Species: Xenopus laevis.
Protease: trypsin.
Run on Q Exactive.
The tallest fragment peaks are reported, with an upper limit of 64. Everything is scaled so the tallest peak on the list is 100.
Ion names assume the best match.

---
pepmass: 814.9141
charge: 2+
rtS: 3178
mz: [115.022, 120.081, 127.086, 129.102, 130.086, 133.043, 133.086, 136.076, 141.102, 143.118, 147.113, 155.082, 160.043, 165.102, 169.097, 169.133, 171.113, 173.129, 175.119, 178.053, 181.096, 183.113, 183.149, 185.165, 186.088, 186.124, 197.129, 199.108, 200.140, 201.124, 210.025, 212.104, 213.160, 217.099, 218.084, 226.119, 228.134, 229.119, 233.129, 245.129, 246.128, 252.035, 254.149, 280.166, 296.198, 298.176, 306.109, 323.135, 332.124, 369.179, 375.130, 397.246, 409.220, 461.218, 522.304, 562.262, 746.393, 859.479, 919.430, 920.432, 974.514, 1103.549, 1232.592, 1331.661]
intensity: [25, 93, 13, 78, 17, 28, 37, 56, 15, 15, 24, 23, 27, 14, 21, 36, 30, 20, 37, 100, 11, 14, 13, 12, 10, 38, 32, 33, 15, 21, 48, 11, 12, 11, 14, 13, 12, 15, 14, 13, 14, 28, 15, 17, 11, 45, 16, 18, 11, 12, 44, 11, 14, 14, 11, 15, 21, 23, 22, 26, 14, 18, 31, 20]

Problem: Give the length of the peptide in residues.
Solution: Peptide length = 14 residues.

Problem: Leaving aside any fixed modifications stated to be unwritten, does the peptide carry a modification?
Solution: No modifications to list.

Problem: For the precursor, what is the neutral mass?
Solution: M = (m/z − 1.00728) × 2 = 1627.814 Da.

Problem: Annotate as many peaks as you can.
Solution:
175.119: y1 +R
409.220: y3 +FS
522.304: y4 +L
746.393: y6 +SH
859.479: y7 +L
974.514: y8 +D
1103.549: y9 +E
1232.592: y10 +E
1331.661: y11 +V
199.108: b2 +TP
298.176: b3 +V
397.246: b4 +V
181.096: b2-H2O
280.166: b3-H2O
171.113: a2
296.198: internal PVV
120.081: F immonium

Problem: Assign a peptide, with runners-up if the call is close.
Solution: TPVVEEDLSHLFSR, very high

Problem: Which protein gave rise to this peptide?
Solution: P43 5S RNA-binding protein (P25456), residues 302 to 315 (other genes whose proteins hold it: 4).